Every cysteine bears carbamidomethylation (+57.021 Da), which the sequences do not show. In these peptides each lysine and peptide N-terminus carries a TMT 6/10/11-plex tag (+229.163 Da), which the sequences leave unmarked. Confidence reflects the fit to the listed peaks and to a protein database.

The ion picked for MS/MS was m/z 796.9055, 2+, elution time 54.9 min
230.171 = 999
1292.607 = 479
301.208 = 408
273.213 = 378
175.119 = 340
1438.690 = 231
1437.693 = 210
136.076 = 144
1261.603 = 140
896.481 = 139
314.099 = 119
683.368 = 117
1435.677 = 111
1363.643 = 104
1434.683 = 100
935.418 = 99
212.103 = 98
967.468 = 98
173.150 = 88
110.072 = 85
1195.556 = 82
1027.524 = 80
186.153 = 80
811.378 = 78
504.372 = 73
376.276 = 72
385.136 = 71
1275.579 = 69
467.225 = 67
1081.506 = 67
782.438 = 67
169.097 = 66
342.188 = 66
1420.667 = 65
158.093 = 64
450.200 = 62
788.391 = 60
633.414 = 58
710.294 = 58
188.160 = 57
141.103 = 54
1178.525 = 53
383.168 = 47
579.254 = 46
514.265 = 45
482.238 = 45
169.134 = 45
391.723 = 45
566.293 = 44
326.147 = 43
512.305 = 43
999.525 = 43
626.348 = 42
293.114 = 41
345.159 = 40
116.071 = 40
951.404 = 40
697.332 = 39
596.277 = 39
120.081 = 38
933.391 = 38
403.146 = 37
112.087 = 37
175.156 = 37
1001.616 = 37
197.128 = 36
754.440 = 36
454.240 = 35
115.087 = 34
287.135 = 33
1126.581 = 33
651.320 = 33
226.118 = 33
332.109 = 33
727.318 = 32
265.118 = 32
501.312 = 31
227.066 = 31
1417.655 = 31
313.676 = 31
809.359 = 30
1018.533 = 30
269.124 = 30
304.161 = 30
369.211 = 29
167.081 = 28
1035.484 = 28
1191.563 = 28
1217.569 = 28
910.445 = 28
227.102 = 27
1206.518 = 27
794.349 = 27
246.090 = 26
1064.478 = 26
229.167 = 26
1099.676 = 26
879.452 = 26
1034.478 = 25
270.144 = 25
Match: APNNGVNMVYER
Chance of being right: 0.99
Runners-up: -
Formula: C65[13C]4H110N19[15N]O21S
Theoretical neutral mass: 1591.7980 Da
Matched intensity: 60%
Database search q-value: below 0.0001
Protein match: Pre-mRNA-splicing factor syf1 homolog (fand, A1Z9G2)
Order taken from the database: none
Matched peaks: 112.09 imm. R-NH3; 136.08 imm. Y; 158.09 y(1)-NH3; 175.12 y(1); 212.10 int PN; 230.17 whole tag; 246.09 int NM; 265.12 int YE-CO; 273.21 a(1); 287.14 y(2)-NH3; 293.11 int YE; 301.21 b(1); 304.16 y(2); 326.15 int PNN; 345.16 int VNM; 383.17 int PNNG; 450.20 y(3)-NH3; 467.23 y(3); 482.24 int PNNGV; 512.31 b(3); 566.29 y(4); 596.28 int PNNGVN; 626.35 b(4); 683.37 b(5); 697.33 y(5); 754.44 a(6); 782.44 b(6); 788.39 parent-NH3++; 794.35 y(6)-NH3; 811.38 y(6); 879.45 b(7)-NH3; 896.48 b(7); 910.45 y(7); 967.47 y(8); 999.53 a(8); 1027.52 b(8); 1064.48 y(9)-NH3; 1081.51 y(9); 1126.58 b(9); 1178.53 y(10)-NH3; 1195.56 y(10); 1275.58 y(11)-NH3; 1292.61 y(11)

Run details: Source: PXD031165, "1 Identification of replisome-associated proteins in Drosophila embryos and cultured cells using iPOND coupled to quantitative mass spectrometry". Biological source: Drosophila melanogaster. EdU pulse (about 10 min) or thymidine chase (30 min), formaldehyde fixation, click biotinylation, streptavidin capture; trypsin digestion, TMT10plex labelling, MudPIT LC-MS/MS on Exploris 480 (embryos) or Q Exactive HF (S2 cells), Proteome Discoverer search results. Conditions of this sample: extract: iPOND streptavidin pull-down of EdU-labelled nascent chromatin; multiplexed conditions: EdU pulse and thymidine chase replicates. Digestion was done with trypsin. MS2 fragmentation method: HCD.